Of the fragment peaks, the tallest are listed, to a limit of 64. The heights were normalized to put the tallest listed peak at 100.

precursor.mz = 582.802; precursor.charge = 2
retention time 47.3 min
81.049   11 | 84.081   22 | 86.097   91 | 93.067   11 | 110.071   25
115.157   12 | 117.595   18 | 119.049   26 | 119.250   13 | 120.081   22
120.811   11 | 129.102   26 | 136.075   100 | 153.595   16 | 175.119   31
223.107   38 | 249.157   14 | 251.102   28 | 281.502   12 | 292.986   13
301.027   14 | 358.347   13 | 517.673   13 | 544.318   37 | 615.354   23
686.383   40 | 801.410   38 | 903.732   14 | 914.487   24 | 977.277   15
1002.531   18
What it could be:
* YSLDAAAAAGVR, 0.99
Modified residues: none
Calculated mass: 1163.5935 Da
Intensity explained: 54%
Source protein: Putative NAD-dependent epimerase/dehydratase (NITMOv2_3486, A0A0K2GFZ6)
Position in protein: 98-109
Protein's organism: Nitrospira moscoviensis
Observed mass: 1163.589 Da
Residues whose order the peaks leave open: Y1-S2, A7-V11
Matched peaks:
81.049   11 ? | 84.081   22 ? | 86.097   91 immonium L/I | 93.067   11 ? | 110.071   25 ?
115.157   12 ? | 117.595   18 ? | 119.049   26 ? | 119.250   13 ? | 120.081   22 ?
120.811   11 ? | 129.102   26 ? | 136.075   100 immonium Y | 153.595   16 ? | 175.119   31 y1
223.107   38 a2 | 249.157   14 ? | 251.102   28 b2 | 281.502   12 ? | 292.986   13 ?
301.027   14 ? | 358.347   13 ? | 517.673   13 ? | 544.318   37 y6 | 615.354   23 y7
686.383   40 y8 | 801.410   38 y9 | 903.732   14 ? | 914.487   24 ? | 977.277   15 ?
1002.531   18 ?

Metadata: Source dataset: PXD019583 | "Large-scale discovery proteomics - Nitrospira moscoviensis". Sample source (organism): Nitrospira moscoviensis. The proteins underwent trypsin digestion. Recorded on Q Exactive.